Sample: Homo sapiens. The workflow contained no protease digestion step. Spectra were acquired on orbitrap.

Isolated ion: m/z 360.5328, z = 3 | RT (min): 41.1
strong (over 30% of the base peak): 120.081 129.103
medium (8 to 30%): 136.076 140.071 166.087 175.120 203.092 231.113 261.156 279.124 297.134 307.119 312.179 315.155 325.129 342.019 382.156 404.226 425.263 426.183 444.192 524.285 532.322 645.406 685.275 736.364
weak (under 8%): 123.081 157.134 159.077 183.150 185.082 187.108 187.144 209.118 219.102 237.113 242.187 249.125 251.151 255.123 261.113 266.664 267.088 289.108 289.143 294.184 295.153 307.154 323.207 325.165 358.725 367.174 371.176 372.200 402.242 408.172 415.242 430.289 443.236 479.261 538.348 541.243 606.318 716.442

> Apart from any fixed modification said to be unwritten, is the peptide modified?
None to report.

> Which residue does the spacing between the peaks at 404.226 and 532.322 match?
Gap: 128.096 | Match: lysine (K) | Residue mass: 128.095

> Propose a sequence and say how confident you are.
EFSALKTQR [confident, 99%]

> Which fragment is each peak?
immonium F 120.081, y1 175.120, y4 532.322, y3 404.226, y5 645.406, y7(2+) 402.242, y6(2+) 358.725, y5(2+) 323.207, a2 249.125, y6 716.442, y4(2+) 266.664

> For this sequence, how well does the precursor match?
Theoretical m/z = 360.5330, thus error = -0.5 ppm.

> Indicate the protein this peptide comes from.
Phosphatidylinositol-3,5-bisphosphate 3-phosphatase MTMR14 (MTMR14, Q8NCE2), residues 404 to 412.

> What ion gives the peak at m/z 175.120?
Assignment for m/z 175.120: y1, i.e. the last residue (R), charge 1+.

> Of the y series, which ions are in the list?
y1, y3, y4, y5, y6 and y7.